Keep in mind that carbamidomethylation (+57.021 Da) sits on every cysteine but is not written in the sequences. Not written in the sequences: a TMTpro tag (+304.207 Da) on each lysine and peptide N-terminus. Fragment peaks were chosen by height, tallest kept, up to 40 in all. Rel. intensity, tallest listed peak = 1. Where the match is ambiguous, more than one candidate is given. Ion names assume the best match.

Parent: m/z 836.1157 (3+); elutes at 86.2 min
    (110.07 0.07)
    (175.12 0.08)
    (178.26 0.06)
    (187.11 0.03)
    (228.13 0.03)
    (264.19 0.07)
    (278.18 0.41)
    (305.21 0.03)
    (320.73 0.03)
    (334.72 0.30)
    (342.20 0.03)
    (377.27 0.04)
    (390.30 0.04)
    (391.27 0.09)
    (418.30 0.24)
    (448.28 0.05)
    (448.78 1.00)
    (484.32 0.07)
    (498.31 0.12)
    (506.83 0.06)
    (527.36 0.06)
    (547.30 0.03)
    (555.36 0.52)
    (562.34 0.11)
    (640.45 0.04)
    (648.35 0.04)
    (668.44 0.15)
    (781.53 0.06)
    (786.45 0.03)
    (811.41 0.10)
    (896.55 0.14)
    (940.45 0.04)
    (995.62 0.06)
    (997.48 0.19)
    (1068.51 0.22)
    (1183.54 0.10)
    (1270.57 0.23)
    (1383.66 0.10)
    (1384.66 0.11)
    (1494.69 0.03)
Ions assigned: y(1) +R at 175.12, y(4) +CVL at 547.30, y(5) +T at 648.35, y(6) +Y at 811.41, y(7) +E at 940.45, y(8) +G at 997.48, y(9) +A at 1068.51, y(10) +D at 1183.54, y(11) +S at 1270.57, y(12) +L at 1383.66, b(1) +L at 418.30, b(2) +H at 555.36, b(2)²⁺ at 278.18, b(3) +I at 668.44, b(3)²⁺ at 334.72, b(4) +I at 781.53, b(4)²⁺ at 391.27, b(5) +D at 896.55, b(5)²⁺ at 448.78, b(6) +V at 995.62, b(6)²⁺ at 498.31, b(7)²⁺ +Q at 562.34, y(13)-NH3 at 1494.69, a(1) at 390.30, a(2) at 527.36, a(3) at 640.45, int(VQ) at 228.13, int(IID) at 342.20, imm. H at 110.07, tag ion at 305.21, y(12) M+1 at 1384.66
Peptide call: LHIIDVQLSDAGEYTCVLR
Assignment confidence: 99%
Other candidates: none
Calculated monoisotopic mass: 2505.3222 Da
Error: +1.2 ppm
Bonds covered: 16 of 18
Order not shown by the fragments: C16-L18

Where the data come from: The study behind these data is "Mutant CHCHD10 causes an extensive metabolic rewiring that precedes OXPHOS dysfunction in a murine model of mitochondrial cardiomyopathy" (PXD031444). Organism(s): Mus musculus. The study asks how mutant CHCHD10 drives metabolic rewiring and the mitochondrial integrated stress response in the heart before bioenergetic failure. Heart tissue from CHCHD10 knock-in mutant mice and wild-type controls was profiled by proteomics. Sample conditions: material: heart. The proteins were cleaved with trypsin. The mass spectrometer used was Orbitrap Fusion Lumos, with HCD as the fragmentation method.